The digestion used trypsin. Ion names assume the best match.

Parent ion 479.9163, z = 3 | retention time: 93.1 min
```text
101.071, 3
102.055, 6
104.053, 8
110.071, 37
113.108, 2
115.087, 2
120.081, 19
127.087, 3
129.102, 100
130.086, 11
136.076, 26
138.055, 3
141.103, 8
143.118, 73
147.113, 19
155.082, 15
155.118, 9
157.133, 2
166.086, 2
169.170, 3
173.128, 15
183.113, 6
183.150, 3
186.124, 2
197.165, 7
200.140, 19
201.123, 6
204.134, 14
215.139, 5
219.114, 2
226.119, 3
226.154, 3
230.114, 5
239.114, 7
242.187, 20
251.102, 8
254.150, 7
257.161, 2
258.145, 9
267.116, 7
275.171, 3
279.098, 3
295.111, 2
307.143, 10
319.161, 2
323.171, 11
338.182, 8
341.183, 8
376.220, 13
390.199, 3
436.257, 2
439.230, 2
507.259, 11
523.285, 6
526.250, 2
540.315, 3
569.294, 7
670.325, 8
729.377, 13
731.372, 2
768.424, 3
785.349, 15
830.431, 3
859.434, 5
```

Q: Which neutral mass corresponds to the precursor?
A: Mass (neutral) 1436.727 Da, computed as (m/z − 1.00728) × 3.

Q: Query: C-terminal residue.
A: Lysine [K].

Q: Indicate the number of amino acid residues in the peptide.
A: 13 residues.

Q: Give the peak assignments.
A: y1 (147.113), y2 (275.171), y3 (376.220), y4 (507.259), y5 (670.325), y6 (785.349), b2 (200.140), b6 (540.315), b8 (768.424), y1-H2O (129.102), y1-NH3 (130.086), y2-H2O (257.161), y2-NH3 (258.145), b2-NH3 (183.113), b5-NH3 (436.257), b6-NH3 (523.285), internal-PGV (254.150), internal-PGVS (341.183), internal-PGVSID (569.294), imm(Q) (101.071), imm(M) (104.053), imm(Y) (136.076)

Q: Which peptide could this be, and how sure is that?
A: AKPGVSIDYMTQK - 99%

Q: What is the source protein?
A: Acriflavin resistance protein (B0X41_04870, A0AB36KC38, Helicobacter pylori), residues 554 to 566; the same sequence is also encoded elsewhere (other genes: 28).

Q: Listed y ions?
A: y1, y2, y3, y4, y5 and y6.